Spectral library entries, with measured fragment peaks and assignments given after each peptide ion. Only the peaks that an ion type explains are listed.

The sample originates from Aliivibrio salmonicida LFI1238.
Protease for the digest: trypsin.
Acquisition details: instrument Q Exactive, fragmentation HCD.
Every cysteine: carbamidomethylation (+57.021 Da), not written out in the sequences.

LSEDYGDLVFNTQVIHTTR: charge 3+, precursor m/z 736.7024
- [173.129,38] a2
- [175.119,19] y1
- [183.113,26] b2-H2O
- [185.165,12] LV-CO internal
- [189.087,16] SE-CO internal
- [199.072,18] SE-H2O internal
- [201.123,45] b2
- [213.160,10] LV internal
- [216.098,10] NT internal
- [217.082,25] SE internal
- [227.066,9] ED-H2O internal
- [229.118,13] DL internal
- [245.077,14] ED internal
- [251.103,21] DY-CO internal
- [262.118,10] FN internal
- [276.167,13] y2
- [279.098,14] DY internal
- [286.140,33] GDL internal
- [312.156,18] b3-H2O
- [332.109,44] SED internal
- [336.119,37] DYG internal
- [377.214,35] y3
- [385.208,10] GDLV internal
- [445.193,15] b4
- [449.205,8] YGDL internal
- [451.146,15] DYGD internal
- [514.275,65] y4
- [608.825,20] y10(2+)
- [627.358,49] y5
- [658.359,12] y11(2+)
- [726.426,34] y6
- [800.926,11] y14(2+)
- [854.486,28] y7
- [955.532,34] y8
- [1052.552,11] y9-NH3
- [1069.575,53] y9
- [1199.622,20] y10-NH3
- [1216.644,100] y10
- [1315.714,28] y11
ID confidence: 99%

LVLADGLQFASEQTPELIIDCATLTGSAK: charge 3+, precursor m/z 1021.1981
- [212.103,5] QT-H2O internal
- [213.160,48] b2
- [217.082,9] SE internal
- [218.150,10] y2
- [227.102,86] PE internal
- [227.175,7] LI internal
- [230.113,7] QT internal
- [284.196,7] VLA internal
- [286.140,6] DGL internal
- [299.171,7] GLQ internal
- [300.155,11] LAD internal
- [305.182,16] y3
- [326.243,20] b3
- [328.150,11] TPE internal
- [340.186,78] PEL internal
- [344.193,6] y4-H2O
- [345.140,9] SEQ internal
- [357.176,9] LADG internal
- [362.203,34] y4
- [397.281,8] b4
- [399.224,6] VLAD internal
- [441.235,9] TPEL internal
- [446.187,6] SEQT internal
- [453.270,26] PELI internal
- [463.251,55] y5
- [512.308,9] b5
- [566.355,6] PELII internal
- [569.331,8] b6
- [576.335,25] y6
- [677.382,30] y7
- [681.381,9] PELIID internal
- [682.416,13] b7
- [748.419,19] y8
- [794.916,10] y15(2+)
- [810.471,16] b8
- [908.450,44] y9
- [957.540,14] b9
- [1005.464,7] y10-H2O
- [1023.477,89] y10
- [1028.576,15] b10
- [1118.550,8] y11-H2O
- [1136.561,100] y11
- [1249.644,45] y12
- [1362.729,15] y13
- [1372.711,9] b13
- [1455.746,8] b14-H2O
- [1473.757,19] b14
- [1491.772,7] y14
- [1570.811,6] b15
- [1588.824,45] y15
ID confidence: 99%

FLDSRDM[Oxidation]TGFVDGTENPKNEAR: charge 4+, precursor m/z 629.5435
- [175.119,68] y1
- [226.155,10] PK internal
- [233.165,100] a2
- [246.156,50] y2
- [261.160,19] b2
- [357.698,27] y6(2+)
- [375.201,20] y3
- [414.719,11] y7(2+)
- [489.242,24] y4
- [558.275,39] y10(2+)
- [615.789,33] y11(2+)
- [617.338,12] y5
- [665.324,11] y12(2+)
- [665.824,15] y12(2+)+i
- [713.994,15] y19(3+)
- [714.389,63] y6
- [752.338,32] y20(3+)
- [811.406,11] y7-NH3
- [828.435,27] y7
- [957.476,17] y8
- [1039.445,11] b9
- [1115.544,13] y10
- [1230.572,19] y11
ID confidence: 99%

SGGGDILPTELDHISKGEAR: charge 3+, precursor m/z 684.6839
- [145.061,14] b2
- [175.119,9] y1
- [181.097,5] PT-H2O internal
- [199.108,5] PT internal
- [201.123,6] IS internal
- [202.082,8] b3
- [230.077,12] GGD internal
- [246.156,29] y2
- [259.104,6] b4
- [286.139,5] GDI internal
- [287.098,12] GGGD internal
- [310.140,6] PTE-H2O internal
- [315.166,8] KGE internal
- [328.150,10] PTE internal
- [343.161,7] GGDI internal
- [356.120,30] b5-H2O
- [374.130,31] b5
- [432.220,8] y4
- [441.235,5] LPTE internal
- [449.248,8] y8(2+)
- [459.220,12] a6
- [469.204,11] b6-H2O
- [487.215,14] b6
- [556.261,11] PTELD internal
- [560.316,5] y5
- [563.302,6] y10(2+)
- [582.288,5] b7-H2O
- [627.823,7] y11(2+)
- [647.347,27] y6
- [669.346,8] y12-H2O(2+)
- [678.352,10] y12(2+)
- [693.320,8] PTELDH internal
- [717.870,14] y13-H2O(2+)
- [726.875,100] y13(2+)
- [760.431,14] y7
- [774.411,5] y14-H2O(2+)
- [783.417,39] y14(2+)
- [839.960,5] y15(2+)
- [897.489,28] y8
- [1012.517,13] y9
- [1125.601,7] y10
- [1254.639,5] y11
- [1355.694,5] y12
- [1452.744,11] y13
ID confidence: 99%

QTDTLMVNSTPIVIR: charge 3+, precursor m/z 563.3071
- [171.076,3] ST-H2O internal
- [175.119,17] y1
- [183.149,14] PI-CO internal
- [184.071,8] NS-H2O internal
- [185.165,4] IV-CO internal
- [187.144,3] TL-CO internal
- [189.087,4] ST internal
- [202.082,4] NS internal
- [203.121,8] MV-CO internal
- [211.144,11] PI internal
- [212.103,3] b2-H2O
- [213.087,4] b2-NH3
- [213.160,3] IV internal
- [214.118,7] VN internal
- [215.139,4] TL internal
- [217.082,5] TD internal
- [230.113,3] b2
- [231.116,4] MV internal
- [245.132,3] LM internal
- [271.176,4] y2-NH3
- [288.203,7] y2
- [299.207,21] y5(2+)
- [300.119,3] TDT-H2O internal
- [310.212,10] PIV internal
- [312.155,4] DTL-H2O internal
- [318.129,3] TDT internal
- [327.129,3] b3-H2O
- [330.165,3] DTL internal
- [340.726,3] y6-H2O(2+)
- [345.140,3] b3
- [345.159,3] MVN internal
- [370.245,3] y3-NH3
- [387.271,16] y3
- [428.176,4] b4-H2O
- [429.160,10] b4-NH3
- [431.213,3] TDTL internal
- [446.187,3] b4
- [500.355,12] y4
- [541.261,13] b5-H2O
- [542.248,4] b5-NH3
- [559.272,7] b5
- [580.381,4] y5-NH3
- [597.408,100] y5
- [672.301,14] b6-H2O
- [690.312,8] b6
- [698.455,9] y6
- [771.369,5] b7-H2O
- [785.487,13] y7
- [881.521,3] y8-H2O
- [882.509,5] y8-NH3
- [899.530,14] y8
ID confidence: 99%